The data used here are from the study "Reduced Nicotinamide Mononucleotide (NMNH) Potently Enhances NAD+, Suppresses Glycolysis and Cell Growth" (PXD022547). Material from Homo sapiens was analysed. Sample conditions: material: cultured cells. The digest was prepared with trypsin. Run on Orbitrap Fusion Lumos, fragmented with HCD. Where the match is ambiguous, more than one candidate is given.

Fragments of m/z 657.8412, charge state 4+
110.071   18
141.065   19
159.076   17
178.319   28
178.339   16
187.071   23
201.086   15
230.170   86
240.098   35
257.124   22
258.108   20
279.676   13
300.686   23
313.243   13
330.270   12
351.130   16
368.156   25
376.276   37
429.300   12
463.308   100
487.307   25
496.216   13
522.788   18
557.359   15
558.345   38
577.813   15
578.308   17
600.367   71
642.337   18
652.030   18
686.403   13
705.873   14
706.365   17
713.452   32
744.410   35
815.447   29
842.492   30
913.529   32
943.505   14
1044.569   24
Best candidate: ADAEK[+229.1629]AQEQQQQMAELHSK[+229.1629], probability 99%
Formula: C104[13C]8H184N30[15N]2O38S | Monoisotopic mass: 2627.3379 Da | Error: -0.8 ppm | Cleavages seen: 12 of 18 | Protein match: Ribosome-binding protein 1 (RRBP1, Q9P2E9) | Residues: 903-921 | Species: Homo sapiens | Order taken from the database: A1-D2, E4-K5, E8-Q12
Assigned peaks:
y2	463.308
whole tag	230.170
y3	600.367
int AEK[+229.1629]	558.345
y1	376.276
b5	744.410
b3-H2O	240.098
y4	713.452
y6	913.529
y5	842.492
b6	815.447
int EK[+229.1629]	487.307
y7	1044.569
b2	187.071
y3++	300.686
int QQ	257.124
b3	258.108
imm H	110.071
y7++	522.788
y9-NH3++	642.337
a2	159.076
y8-NH3++	578.308
y10-NH3++	706.365
int AE	201.086
int K[+229.1629]AQ	557.359
y8-H2O++	577.813
y10-H2O++	705.873
b7	943.505
int EK[+229.1629]AQ	686.403
int K[+229.1629]A	429.300